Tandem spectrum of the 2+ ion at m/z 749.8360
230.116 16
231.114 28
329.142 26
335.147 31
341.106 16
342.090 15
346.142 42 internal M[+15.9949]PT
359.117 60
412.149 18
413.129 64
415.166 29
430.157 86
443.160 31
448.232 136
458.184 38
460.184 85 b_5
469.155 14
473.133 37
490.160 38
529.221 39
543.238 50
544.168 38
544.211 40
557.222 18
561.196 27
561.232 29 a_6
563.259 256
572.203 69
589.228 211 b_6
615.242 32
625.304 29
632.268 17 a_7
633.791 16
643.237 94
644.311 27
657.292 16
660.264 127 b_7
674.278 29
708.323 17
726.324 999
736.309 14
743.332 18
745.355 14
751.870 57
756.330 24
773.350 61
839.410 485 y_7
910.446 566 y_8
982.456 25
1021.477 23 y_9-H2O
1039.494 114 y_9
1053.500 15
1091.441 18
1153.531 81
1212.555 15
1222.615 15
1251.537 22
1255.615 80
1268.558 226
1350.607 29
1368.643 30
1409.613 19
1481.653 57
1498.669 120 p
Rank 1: GM[+15.9949]PTGEAMVAFESR
Probability: 25%
Close rivals: GMP[+15.9949]TGEAMVAFESR [15%]
The peaks do not settle the modification site.
Precursor neutral mass: 1497.657 Da

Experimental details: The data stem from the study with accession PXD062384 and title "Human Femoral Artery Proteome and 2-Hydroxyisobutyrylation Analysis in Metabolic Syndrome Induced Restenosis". The sample is from Homo sapiens. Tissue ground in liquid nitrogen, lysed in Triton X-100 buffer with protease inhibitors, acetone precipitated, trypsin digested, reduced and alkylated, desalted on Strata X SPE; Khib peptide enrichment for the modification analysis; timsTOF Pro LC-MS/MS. The sample was digested using trypsin. Instrument | timsTOF Pro. The peak lists were processed by MaxQuant, which moves fragments of known charge to their 1+ m/z.